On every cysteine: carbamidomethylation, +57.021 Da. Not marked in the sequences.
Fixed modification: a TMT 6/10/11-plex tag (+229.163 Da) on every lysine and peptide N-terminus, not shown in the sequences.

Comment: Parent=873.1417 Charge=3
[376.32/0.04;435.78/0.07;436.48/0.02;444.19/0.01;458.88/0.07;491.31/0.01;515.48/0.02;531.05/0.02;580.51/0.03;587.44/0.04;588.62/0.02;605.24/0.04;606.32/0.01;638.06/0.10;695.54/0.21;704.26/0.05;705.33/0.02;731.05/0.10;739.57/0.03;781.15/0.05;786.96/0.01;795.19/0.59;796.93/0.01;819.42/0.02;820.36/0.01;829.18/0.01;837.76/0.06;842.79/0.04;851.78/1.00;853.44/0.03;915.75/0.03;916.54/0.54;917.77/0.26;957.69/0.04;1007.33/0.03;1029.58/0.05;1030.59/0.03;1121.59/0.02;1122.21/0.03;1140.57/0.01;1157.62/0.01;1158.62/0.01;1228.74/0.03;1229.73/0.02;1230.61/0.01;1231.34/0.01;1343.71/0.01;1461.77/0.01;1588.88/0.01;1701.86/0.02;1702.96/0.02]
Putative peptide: KPADW[Trp->Kynurenin]VDDAQIPDVNDK
ID confidence: very likely, 90%
Chemical formula: C107[13C]12H188N25[15N]3O37
Error: +1.1 ppm
Share of listed intensity explained: 80%
Bonds covered: 13 of 16
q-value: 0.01
Organism: Paratrimastix pyriformis
Measured neutral mass: 2616.403 Da
Order not shown by the fragments: P2-D4, W5-V6
Identified fragments:
376.32: y1
491.31: y2
605.24: y3
819.42: y5
916.54: y6
458.88: y6^2+
1029.58: y7
1157.62: y8
1228.74: y9
1343.71: y10
587.44: b1
435.78: b4^2+
580.51: b6^2+
638.06: b7^2+
695.54: b8^2+
731.05: b9^2+
1588.88: b10
795.19: b10^2+
1701.86: b11
851.78: b11^2+
957.69: b13^2+
853.44: b4-NH3
588.62: b1 M+1
606.32: y3 M+1
1030.59: y7 M+1
1158.62: y8 M+1
1229.73: y9 M+1
1702.96: b11 M+1

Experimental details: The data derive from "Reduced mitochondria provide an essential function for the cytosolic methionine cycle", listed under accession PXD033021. Derived from Paratrimastix pyriformis. The proteins were cleaved with trypsin. Measured on Orbitrap Fusion (CID). MS2 resolution: low (0.5 m/z tolerance).